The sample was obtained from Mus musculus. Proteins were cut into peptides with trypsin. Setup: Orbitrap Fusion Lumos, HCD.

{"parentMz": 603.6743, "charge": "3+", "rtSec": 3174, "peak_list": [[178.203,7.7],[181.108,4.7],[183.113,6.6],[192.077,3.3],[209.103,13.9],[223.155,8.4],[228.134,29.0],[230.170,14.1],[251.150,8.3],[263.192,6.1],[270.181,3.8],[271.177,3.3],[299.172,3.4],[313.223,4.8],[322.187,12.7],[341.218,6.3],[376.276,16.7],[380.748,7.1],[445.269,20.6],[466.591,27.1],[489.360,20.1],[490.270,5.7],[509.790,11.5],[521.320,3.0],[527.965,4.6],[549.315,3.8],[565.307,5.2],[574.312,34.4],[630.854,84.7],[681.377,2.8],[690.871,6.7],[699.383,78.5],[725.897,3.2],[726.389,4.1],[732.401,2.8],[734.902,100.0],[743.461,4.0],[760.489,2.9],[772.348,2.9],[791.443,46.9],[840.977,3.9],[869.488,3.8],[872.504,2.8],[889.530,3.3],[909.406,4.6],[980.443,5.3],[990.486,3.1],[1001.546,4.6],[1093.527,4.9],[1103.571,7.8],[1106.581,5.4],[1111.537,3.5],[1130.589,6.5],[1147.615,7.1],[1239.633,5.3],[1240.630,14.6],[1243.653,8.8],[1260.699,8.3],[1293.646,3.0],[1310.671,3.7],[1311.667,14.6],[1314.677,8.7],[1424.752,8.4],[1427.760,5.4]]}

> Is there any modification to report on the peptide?
Yes - a TMT 6/10/11-plex tag on K14.

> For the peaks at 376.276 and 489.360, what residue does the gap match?
The match is leucine or isoleucine (L/I): gap 113.084, residue mass 113.084.

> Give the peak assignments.
mz,ion
181.11,internal AH-CO
209.10,internal AH
223.16,internal HL-CO
228.13,b3
230.17,tag ion
251.15,internal HL
270.18,internal GVL
313.22,a4
322.19,internal LAH
341.22,b4
376.28,y1
380.75,y4 2+
445.27,y5 2+
489.36,y2
509.79,y6 2+
521.32,a6
527.97,y11 3+
549.32,b6
565.31,y7-H2O 2+
574.31,y7 2+
630.85,y8 2+
690.87,y9-NH3 2+
699.38,y9 2+
725.90,y10-H2O 2+
726.39,y10-NH3 2+
734.90,y10 2+
743.46,y4-NH3
760.49,y4
791.44,b8
840.98,y12 2+
869.49,y13 2+
872.50,y5-NH3
889.53,y5
1001.55,y6-NH3
1130.59,y7-NH3
1147.62,y7
1260.70,y8

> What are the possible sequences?
AGVLAHLEEERDLK(tmt)
Probability: 0.99